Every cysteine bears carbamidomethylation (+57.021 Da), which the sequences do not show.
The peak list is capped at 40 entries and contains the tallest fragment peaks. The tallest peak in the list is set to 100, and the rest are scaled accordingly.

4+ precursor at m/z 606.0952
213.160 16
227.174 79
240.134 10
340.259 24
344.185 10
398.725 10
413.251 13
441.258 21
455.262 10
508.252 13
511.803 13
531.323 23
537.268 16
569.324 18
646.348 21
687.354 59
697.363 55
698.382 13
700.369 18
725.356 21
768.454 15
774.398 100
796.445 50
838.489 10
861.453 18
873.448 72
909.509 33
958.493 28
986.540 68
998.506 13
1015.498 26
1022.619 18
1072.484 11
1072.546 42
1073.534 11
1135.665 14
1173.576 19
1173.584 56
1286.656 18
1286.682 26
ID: RQGVQQVLLLITGGPSQDEVKR
Assignment confidence: 99%
PTMs: none
Formula: C104H181N33O33
Calculated monoisotopic mass: 2420.3500 Da
Mass error: +0.7 ppm
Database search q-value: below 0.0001
Order taken from the database: R1-V4, E19-R22
Assignments: 531.323 y4, 646.348 y5, 774.398 y6, 861.453 y7, 958.493 y8, 1015.498 y9, 1072.546 y10, 1173.584 y11, 1286.682 y12, 700.369 y13++, 441.258 b4, 569.324 b5, 697.363 b6, 796.445 b7, 398.725 b7++, 909.509 b8, 455.262 b8++, 1022.619 b9, 511.803 b9++, 998.506 y9-NH3, 213.160 int(VL), 227.174 int(LL), 340.259 int(LLL)

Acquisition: Taxonomy: Oncorhynchus mykiss. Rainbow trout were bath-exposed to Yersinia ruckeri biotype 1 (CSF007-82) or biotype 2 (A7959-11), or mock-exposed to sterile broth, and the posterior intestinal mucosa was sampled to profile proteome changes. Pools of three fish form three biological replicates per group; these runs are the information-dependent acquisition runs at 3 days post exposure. Enzymatic digestion was performed using trypsin. Which instrument? TripleTOF 5600.